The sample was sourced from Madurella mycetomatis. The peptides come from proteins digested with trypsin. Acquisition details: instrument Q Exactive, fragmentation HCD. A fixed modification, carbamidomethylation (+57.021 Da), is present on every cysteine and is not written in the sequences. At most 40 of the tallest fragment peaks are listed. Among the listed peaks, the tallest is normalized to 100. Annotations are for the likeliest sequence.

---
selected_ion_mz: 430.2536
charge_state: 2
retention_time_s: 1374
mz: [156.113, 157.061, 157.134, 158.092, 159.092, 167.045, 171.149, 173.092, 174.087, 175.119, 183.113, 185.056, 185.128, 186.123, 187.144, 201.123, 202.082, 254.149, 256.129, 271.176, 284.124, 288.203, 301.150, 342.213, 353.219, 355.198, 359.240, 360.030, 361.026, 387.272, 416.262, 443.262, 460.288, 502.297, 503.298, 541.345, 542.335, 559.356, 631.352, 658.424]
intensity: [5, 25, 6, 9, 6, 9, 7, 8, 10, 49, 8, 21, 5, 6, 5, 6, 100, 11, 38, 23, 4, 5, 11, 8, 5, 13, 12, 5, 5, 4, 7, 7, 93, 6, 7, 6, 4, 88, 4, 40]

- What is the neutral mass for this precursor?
  Neutral mass: 858.493 Da; formula: (m/z − 1.00728) × 2.

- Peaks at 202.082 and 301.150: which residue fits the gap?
  The step is 99.068; valine (V) has residue mass 99.068 and matches it.

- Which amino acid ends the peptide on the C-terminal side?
  Arginine, symbol R.

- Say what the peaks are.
  175.119 = y1 +R, 288.203 = y2 +I, 359.240 = y3 +A, 460.288 = y4 +T, 559.356 = y5 +V, 658.424 = y6 +V, 202.082 = b2 +SN, 301.150 = b3 +V, 158.092 = y1-NH3, 271.176 = y2-NH3, 342.213 = y3-NH3, 443.262 = y4-NH3, 541.345 = y5-H2O, 542.335 = y5-NH3, 185.056 = b2-NH3, 284.124 = b3-NH3, 174.087 = a2, 157.134 = int(AI-CO), 173.092 = int(TA), 183.113 = int(VT-H2O), 185.128 = int(AI), 201.123 = int(VT)

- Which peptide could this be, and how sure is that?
  SNVVTAIR
Posterior probability: 99%

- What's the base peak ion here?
  At m/z 202.082 the ion is b2, which denotes the first 2 residues (SN), charge 1+.

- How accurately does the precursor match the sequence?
  The m/z should be 430.2534 in theory, so the error is +0.4 ppm.